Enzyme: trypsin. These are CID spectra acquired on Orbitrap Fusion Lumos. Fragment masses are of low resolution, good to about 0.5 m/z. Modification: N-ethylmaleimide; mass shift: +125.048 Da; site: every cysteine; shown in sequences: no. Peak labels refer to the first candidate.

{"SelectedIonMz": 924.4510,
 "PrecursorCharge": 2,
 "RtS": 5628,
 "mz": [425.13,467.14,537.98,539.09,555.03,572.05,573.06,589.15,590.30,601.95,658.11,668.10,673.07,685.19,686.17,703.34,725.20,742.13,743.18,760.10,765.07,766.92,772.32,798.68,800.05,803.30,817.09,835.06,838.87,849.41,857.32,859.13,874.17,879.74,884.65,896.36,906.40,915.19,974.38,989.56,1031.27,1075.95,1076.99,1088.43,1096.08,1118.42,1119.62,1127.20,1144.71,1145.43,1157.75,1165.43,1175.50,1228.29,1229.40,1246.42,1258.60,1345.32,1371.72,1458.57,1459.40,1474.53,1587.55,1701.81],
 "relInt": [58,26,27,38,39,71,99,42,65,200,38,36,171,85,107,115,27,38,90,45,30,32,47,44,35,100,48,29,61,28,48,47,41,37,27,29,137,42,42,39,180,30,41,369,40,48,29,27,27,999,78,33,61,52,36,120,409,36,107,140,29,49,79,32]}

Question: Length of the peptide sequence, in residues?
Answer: Residues: 18.

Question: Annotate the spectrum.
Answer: 1145.43 [y11], 1258.60 [y12], 1088.43 [y10], 601.95 [y4], 1031.27 [y9], 673.07 [y5], 1458.57 [y14], 1246.42 [b14], 703.34 [b7], 1371.72 [y13], 686.17 [b7-NH3 or y13^2+], 803.30 [y15^2+], 573.06 [b6-NH3 or y11^2+], 743.18 [b8-NH3], 685.19 [b7-H2O], 572.05 [b6-H2O], 590.30 [b6], 1175.50 [b13], 838.87 [y16^2+], 1474.53 [b15], 857.32 [b10-NH3], 772.32 [y6], 760.10 [b8], 974.38 [y8], 874.17 [b10], 989.56 [b11], 1701.81 [b17], 1459.40 [y14 iso1]

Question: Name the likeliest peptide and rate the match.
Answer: NGAFSLIGGGDSVACINK (99%)

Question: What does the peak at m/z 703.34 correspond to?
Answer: Peak m/z 703.34 -> b7: the first 7 residues (NGAFSLI), charge 1+.

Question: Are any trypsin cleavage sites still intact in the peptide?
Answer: Zero missed sites.

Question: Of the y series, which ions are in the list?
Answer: y4, y5, y6, y8, y9, y10, y11, y12, y13, y14, y15 and y16.

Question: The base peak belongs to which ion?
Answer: The ion observed at m/z 1145.43 is y11. It represents the last 11 residues (GGGDSVACINK), charge 1+.